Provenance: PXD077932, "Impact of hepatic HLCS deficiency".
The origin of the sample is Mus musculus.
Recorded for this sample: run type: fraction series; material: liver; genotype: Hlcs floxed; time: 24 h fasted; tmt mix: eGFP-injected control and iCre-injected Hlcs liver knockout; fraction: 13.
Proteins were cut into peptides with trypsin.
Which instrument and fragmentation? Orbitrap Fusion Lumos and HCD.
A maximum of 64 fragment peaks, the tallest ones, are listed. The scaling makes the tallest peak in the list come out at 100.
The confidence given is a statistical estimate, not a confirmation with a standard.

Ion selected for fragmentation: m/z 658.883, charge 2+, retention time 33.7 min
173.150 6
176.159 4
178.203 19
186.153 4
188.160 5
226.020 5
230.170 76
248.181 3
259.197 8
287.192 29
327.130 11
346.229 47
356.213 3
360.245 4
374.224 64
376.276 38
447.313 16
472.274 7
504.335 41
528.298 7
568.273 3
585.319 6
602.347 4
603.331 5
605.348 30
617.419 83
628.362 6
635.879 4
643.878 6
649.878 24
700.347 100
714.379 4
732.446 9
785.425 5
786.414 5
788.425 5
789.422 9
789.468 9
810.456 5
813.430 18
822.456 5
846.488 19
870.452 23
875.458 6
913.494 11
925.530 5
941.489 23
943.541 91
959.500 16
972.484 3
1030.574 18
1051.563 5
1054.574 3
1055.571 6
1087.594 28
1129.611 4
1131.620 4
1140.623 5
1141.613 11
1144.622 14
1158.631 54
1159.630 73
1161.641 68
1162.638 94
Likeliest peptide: (tmt)-GSPGGDLGAK(tmt)
Match confidence: confident
Lower-ranked matches: none close
PTMs: a TMT 6/10/11-plex tag on the N-terminus and a TMT 6/10/11-plex tag on K10
Chemical formula: C51[13C]8H99N13[15N]2O18
Theoretical neutral mass: 1315.7502 Da
Intensity explained: 59%
Bond coverage: 9 of 9
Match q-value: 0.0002
Protein match: Glycylpeptide N-tetradecanoyltransferase 2 (Nmt2, O70311)
Residues: 37-46
Order taken from the database: none
What each peak is:
230.17 cleaved tag
259.20 a1
287.19 b1
327.13 int PGGD
346.23 a2
356.21 b2-18
374.22 b2
376.28 y1
447.31 y2
472.27 y8(2+)
504.34 y3
528.30 b4
585.32 b5
617.42 y4
649.88 prec-18(2+)
700.35 b6
732.45 y5
789.47 y6
813.43 b7
846.49 y7
870.45 b8
913.49 a9
925.53 y8-18
941.49 b9
943.54 y8
1030.57 y9